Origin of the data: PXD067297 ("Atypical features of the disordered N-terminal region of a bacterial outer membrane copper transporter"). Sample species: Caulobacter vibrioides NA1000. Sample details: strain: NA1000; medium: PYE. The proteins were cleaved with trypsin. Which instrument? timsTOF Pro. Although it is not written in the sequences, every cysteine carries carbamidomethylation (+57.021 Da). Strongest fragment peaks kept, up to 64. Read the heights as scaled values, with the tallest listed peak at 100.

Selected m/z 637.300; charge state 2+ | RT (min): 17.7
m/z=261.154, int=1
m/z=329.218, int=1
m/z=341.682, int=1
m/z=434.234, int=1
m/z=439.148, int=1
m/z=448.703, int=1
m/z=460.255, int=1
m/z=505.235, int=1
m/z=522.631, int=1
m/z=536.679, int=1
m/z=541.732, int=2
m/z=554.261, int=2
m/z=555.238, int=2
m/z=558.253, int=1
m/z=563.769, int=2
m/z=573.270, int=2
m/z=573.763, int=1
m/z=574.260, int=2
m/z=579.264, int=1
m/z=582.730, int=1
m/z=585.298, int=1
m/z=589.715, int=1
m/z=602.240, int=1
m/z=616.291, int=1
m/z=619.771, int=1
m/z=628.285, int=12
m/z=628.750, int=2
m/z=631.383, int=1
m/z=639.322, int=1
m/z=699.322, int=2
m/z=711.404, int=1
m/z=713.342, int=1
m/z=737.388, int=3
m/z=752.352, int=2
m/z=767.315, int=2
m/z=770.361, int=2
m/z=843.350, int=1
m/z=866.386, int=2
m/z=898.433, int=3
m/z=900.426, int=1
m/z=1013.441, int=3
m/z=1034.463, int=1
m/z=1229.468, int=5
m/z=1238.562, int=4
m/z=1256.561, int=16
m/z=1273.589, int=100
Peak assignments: y2 = 261.154; b10-H2O++ = 555.238; y5-NH3 = 558.253; y10++ = 573.270; prec-H2O++ = 628.285; b6 = 699.322; b7-H2O = 752.352; b7 = 770.361; b9 = 1013.441; prec = 1273.589
Peptide call: QGERPMAQDNK
Conf.: favoured, 80%